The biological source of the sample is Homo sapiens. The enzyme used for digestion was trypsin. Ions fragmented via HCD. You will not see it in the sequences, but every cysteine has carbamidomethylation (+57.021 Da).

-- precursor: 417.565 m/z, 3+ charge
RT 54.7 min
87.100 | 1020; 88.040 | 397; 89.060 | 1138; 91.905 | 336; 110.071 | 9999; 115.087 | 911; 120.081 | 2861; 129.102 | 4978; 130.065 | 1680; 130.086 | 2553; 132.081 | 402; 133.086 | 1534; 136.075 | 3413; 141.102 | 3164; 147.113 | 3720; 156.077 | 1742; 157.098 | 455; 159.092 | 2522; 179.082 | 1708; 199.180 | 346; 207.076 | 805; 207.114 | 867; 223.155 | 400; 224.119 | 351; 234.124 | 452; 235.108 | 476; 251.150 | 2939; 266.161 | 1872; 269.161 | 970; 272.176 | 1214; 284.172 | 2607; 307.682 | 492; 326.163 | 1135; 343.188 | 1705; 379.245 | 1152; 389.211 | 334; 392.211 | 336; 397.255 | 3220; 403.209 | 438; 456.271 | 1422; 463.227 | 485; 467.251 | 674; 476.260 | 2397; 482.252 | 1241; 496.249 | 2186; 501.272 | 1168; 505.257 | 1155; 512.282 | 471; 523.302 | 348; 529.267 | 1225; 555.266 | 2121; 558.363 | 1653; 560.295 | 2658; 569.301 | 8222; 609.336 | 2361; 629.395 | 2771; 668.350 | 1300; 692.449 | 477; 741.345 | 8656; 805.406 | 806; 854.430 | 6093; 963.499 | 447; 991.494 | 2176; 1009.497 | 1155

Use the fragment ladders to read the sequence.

For the precursor at m/z 417.565 in charge state 3+, the neutral mass is 1249.673 Da.

y ladder as read from the C-terminus, with water plus a proton (19.018) as the base:
y1 147.113: +128.095 = K
y2 284.172: +137.059 = H
y3 397.255: +113.083 = L/I
y4 512.282: +115.027 = D
y5 609.336: +97.054 = P
Going from the last y ion to the whole peptide (MH+): 641.34 = an unread stretch

For the b series, read from the N-terminus and start from a proton (1.007):
b? 456.271: +455.264 = an unread stretch
b? 854.430: +398.159 = an unread stretch
What is left from the last b ion to MH+ less water: 378.24 = an unread stretch

Across the two ladders, b 456.271 to the complement of y 609.336: 186.08 = W

Partial sequence: <gap 455.264>WPDLHK. Leu and Ile weigh the same, so both are written L.

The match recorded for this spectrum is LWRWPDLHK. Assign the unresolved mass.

LWR weighs 455.264, for the gap of 455.264.
The whole peptide comes to 1249.672 Da, against 1249.673 measured.

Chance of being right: 99%
Ions assigned:
147.11 → y1
284.17 → y2
397.26 → y3
512.28 → y4
609.34 → y5
476.26 → y7 2+
569.30 → y8 2+
456.27 → b3
854.43 → b6
129.10 → y1-H2O
130.09 → y1-NH3
266.16 → y2-H2O
379.25 → y3-H2O
467.25 → y7-H2O 2+
560.30 → y8-H2O 2+
272.18 → a2
223.16 → int LH-CO
251.15 → int LH
343.19 → int WR
463.23 → int PDLH
529.27 → int WRW
555.27 → int RWPD
88.04 → imm D
110.07 → imm H
159.09 → imm W